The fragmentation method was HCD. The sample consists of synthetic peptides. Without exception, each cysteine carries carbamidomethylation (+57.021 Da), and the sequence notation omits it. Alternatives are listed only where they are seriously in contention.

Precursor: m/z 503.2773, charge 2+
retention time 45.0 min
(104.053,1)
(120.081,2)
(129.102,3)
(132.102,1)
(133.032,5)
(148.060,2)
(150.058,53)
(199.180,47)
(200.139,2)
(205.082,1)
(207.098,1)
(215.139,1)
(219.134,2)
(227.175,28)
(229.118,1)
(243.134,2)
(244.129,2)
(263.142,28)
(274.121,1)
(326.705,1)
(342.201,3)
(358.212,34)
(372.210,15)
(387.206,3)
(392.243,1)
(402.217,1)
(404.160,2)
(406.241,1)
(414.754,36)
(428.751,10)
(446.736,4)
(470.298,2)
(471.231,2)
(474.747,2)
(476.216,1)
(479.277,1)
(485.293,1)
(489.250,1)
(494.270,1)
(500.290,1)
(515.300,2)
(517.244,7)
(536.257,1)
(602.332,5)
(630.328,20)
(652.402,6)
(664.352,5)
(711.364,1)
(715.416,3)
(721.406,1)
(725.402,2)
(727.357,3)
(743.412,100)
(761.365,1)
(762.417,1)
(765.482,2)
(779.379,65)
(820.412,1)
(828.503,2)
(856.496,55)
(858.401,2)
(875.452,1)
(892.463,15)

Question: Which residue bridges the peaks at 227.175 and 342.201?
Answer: For a gap of 115.026, the match is aspartate (D), with residue mass 115.027.

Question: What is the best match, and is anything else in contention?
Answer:
#1 LLDKCIIM 99%

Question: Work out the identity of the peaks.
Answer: 150.058 is y1 +M | 263.142 is y2 +I | 536.257 is y4 +CI | 664.352 is y5 +K | 779.379 is y6 +D | 892.463 is y7 +L | 446.736 is y7++ | 227.175 is b2 +LL | 342.201 is b3 +D | 470.298 is b4 +K | 630.328 is b5 +C | 743.412 is b6 +I | 372.210 is b6++ | 856.496 is b7 +I | 428.751 is b7++ | 761.365 is y6-H2O | 725.402 is b6-H2O | 199.180 is a2 | 602.332 is a5 | 715.416 is a6 | 828.503 is a7 | 494.270 is parent-H2O++ | 229.118 is internal LD | 244.129 is internal DK | 274.121 is internal CI | 387.206 is internal CII | 402.217 is internal KCI | 404.160 is internal DKC | 515.300 is internal KCII | 517.244 is internal LDKC | 104.053 is immonium M

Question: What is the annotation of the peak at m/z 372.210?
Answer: The identity of the m/z 372.210 peak is b6++: the first 6 residues (LLDKCI), charge 2+.